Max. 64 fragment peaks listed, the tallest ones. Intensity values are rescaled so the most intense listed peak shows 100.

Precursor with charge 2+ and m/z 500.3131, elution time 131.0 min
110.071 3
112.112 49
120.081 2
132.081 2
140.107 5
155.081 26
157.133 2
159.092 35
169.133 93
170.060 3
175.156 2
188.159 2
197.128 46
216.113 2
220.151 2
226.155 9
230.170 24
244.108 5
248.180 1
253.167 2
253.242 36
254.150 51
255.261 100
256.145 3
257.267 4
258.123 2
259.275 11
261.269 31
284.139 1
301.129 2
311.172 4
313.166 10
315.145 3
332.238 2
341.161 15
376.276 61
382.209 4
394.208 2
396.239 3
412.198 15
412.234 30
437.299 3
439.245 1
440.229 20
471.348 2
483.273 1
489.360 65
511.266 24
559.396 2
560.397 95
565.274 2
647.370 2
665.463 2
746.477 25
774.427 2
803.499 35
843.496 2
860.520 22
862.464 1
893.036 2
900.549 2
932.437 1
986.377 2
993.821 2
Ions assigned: y1 +K[TMT6plex] at 376.276 | y2 +L at 489.360 | y3 +A at 560.397 | b2 +WP at 284.139 | b4 +VG at 440.229 | b5 +A at 511.266 | y2-H2O at 471.348 | a2 at 256.145 | a4 at 412.234 | a5 at 483.273 | internal PVG at 254.150 | W immonium at 159.092 | intact tag at 230.170
Putative peptide: WPVGALK[TMT6plex]
Reliability: leaning
Measured neutral mass: 998.612 Da

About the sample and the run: Species: Mytilus galloprovincialis. Sample conditions: run type: fraction series; material: gills; mixed conditions: control, solvent control (acetone) and TDCPP 10 µg/L at 7 and 28 days; extract: high pH reversed-phase peptide fraction; fraction: fraction 6. The protease here was trypsin. Recorded on LTQ Orbitrap Elite.